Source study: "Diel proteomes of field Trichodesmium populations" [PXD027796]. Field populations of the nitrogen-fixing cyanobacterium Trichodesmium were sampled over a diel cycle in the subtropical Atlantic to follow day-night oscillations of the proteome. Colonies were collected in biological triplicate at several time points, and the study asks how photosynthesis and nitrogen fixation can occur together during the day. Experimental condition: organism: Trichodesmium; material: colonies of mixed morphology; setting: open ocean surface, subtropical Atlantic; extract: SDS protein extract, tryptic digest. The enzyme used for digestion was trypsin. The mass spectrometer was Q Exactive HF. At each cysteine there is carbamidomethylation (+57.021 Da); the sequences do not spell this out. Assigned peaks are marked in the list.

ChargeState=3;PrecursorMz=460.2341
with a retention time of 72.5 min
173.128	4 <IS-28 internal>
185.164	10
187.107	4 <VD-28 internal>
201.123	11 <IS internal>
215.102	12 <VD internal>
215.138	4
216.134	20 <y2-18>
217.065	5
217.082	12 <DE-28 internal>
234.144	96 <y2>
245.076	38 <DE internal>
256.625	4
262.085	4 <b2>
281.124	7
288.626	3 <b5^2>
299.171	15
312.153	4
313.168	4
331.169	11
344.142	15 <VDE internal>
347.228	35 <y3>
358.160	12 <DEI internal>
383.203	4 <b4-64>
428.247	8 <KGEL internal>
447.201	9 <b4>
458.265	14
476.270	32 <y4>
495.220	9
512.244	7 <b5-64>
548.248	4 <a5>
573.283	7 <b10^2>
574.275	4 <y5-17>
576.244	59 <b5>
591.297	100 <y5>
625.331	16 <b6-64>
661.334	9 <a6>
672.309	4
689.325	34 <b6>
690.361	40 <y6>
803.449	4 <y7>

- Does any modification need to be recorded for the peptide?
  Yes. Present: oxidation on M1.

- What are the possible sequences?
  M(ox)NKGELVDEISK 0.99

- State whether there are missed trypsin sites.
  Number missed: 1, directly after K3.

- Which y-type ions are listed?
  y2, y3, y4, y5, y6 and y7.